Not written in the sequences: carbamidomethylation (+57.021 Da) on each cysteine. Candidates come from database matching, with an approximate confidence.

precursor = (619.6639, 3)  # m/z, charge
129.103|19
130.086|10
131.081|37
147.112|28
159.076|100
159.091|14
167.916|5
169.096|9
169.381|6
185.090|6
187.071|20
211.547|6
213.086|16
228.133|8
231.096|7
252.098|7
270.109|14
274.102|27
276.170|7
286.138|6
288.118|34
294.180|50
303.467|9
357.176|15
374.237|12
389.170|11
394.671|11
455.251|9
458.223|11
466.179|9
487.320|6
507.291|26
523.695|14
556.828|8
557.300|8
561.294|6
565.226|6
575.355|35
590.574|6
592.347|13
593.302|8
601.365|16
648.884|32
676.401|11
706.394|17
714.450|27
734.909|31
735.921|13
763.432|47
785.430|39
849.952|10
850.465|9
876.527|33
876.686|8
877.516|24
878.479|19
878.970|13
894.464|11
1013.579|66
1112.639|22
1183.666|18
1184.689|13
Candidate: TGETGDIAVHLSTPALFK
Confidence: 0.99
Could also be: none
Modifications: none | Calculated monoisotopic mass: 1855.9680 Da | Explained intensity: 74% | Backbone bonds with an ion: 15 of 17 | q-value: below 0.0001 | Protein match: Acyl-coenzyme A synthetase (BATR1942_12515, A0ABM5LZX6) | Location: 362-379 | Taxon: Bacillus atrophaeus | Neutral mass: 1855.970 Da | Order not fixed by the main ion series: P14-L16
Peak identities:
129.103|19 y1-H2O
130.086|10 y1-NH3
131.081|37 a2
147.112|28 y1
159.076|100 b2
159.091|14 ?
167.916|5 ?
169.096|9 PA internal
169.381|6 ?
185.090|6 ?
187.071|20 GE internal
211.547|6 ?
213.086|16 ET-H2O internal
228.133|8 ?
231.096|7 ET internal
252.098|7 ?
270.109|14 b3-H2O
274.102|27 TGD internal
276.170|7 y2-H2O
286.138|6 GDI internal
288.118|34 b3
294.180|50 y2
303.467|9 ?
357.176|15 GDIA internal
374.237|12 ?
389.170|11 b4
394.671|11 ?
455.251|9 ?
458.223|11 ?
466.179|9 ?
487.320|6 ?
507.291|26 y9²⁺
523.695|14 ?
556.828|8 y10²⁺
557.300|8 ?
561.294|6 ?
565.226|6 ?
575.355|35 y5
590.574|6 ?
592.347|13 y11²⁺
593.302|8 ?
601.365|16 ?
648.884|32 y12²⁺
676.401|11 y6
706.394|17 y13²⁺
714.450|27 ?
734.909|31 y14²⁺
735.921|13 ?
763.432|47 y7
785.430|39 y15²⁺
849.952|10 y16²⁺
850.465|9 ?
876.527|33 y8
876.686|8 ?
877.516|24 ?
878.479|19 y17²⁺
878.970|13 ?
894.464|11 ?
1013.579|66 y9
1112.639|22 y10
1183.666|18 y11
1184.689|13 ?

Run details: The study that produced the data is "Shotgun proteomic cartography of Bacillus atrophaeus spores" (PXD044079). Source organism: Bacillus atrophaeus ATCC 9372. Sample details: strain: ATCC 9372; material: spores; extract: SDS-PAGE single band, trypsin digest. The protease used was trypsin. MS instrument: Q Exactive HF.